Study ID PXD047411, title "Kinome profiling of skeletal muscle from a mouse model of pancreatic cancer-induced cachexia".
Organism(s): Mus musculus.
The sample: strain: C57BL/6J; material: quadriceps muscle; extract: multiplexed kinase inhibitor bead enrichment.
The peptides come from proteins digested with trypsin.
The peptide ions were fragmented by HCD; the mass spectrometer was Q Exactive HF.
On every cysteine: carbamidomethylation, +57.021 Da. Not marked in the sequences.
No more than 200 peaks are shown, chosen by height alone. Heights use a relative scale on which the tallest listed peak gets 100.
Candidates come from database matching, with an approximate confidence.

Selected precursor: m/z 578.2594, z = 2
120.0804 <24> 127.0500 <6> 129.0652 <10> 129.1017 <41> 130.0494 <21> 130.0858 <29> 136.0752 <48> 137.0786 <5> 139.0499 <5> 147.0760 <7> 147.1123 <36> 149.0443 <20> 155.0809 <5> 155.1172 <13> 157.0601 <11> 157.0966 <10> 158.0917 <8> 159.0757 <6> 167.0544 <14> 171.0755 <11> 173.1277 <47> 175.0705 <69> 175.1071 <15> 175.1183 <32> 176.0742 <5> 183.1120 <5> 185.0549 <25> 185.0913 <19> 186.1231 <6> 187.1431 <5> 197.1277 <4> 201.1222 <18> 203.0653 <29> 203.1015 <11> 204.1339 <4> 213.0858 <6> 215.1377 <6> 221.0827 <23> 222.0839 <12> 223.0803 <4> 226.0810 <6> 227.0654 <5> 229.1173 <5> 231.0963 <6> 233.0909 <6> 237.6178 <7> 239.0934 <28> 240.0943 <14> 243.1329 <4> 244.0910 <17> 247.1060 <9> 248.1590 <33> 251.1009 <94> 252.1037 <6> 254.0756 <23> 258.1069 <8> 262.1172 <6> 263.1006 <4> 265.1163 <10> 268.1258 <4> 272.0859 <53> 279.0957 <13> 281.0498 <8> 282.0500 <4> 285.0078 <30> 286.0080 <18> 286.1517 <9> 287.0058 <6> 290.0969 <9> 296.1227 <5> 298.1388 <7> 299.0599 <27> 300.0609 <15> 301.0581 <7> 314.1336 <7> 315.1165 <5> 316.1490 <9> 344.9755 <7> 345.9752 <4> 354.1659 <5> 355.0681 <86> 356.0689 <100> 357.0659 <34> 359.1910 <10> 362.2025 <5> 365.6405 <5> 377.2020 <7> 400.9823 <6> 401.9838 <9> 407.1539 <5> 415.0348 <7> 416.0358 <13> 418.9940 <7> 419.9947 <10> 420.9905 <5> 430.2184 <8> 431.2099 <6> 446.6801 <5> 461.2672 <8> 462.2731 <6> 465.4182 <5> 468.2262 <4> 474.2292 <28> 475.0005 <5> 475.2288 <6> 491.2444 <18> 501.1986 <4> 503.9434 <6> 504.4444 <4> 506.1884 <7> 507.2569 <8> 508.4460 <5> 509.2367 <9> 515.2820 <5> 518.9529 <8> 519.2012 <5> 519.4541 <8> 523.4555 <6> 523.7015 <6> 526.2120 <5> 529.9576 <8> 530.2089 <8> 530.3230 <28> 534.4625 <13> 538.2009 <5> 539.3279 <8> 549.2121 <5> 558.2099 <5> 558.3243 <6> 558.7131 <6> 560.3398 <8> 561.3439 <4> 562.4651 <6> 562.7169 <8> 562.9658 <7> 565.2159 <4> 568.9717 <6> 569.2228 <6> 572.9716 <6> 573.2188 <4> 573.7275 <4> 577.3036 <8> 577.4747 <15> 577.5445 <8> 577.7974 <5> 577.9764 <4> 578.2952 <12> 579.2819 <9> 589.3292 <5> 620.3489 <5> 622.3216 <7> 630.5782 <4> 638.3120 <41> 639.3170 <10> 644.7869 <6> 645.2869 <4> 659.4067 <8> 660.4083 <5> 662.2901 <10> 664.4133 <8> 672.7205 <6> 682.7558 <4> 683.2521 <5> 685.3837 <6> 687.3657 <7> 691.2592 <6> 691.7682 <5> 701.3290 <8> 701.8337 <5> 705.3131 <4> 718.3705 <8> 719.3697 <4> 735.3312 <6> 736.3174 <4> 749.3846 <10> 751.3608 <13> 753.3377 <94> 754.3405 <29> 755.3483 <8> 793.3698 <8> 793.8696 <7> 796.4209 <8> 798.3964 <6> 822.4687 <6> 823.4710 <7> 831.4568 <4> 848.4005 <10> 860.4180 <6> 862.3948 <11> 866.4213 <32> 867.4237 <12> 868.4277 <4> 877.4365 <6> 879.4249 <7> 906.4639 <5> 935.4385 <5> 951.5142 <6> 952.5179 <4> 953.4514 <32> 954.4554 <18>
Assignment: DSSLDFNETK
ID confidence: 0.99
Mods: none | Elemental formula: C48H74N12O21 | Backbone bonds with an ion: 8 of 9 | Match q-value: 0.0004 | Source protein: Sarcoplasmic/endoplasmic reticulum calcium ATPase 1 (Atp2a1, Q8R429) | Organism: Mus musculus | Neutral mass: 1154.504 Da | Specificity: one end was not made by the enzyme | Order not shown by the fragments: D1-S2
Peak assignments:
147.11,y1
248.16,y2
377.20,y3
491.24,y4
638.31,y5
753.34,y6
866.42,y7
953.45,y8
203.07,b2
290.10,b3
129.10,y1-H2O
130.09,y1-NH3
359.19,y3-H2O
735.33,y6-H2O
736.32,y6-NH3
935.44,y8-H2O
468.23,y8-H2O^2+
185.05,b2-H2O
272.09,b3-H2O
175.07,a2
298.14,SLD-H2O internal
316.15,SLD internal
506.19,DFNE internal
120.08,immonium F
176.07,a2 iso1
639.32,y5 iso1
754.34,y6 iso1
755.35,y6 iso2
867.42,y7 iso1
868.43,y7 iso2
954.46,y8 iso1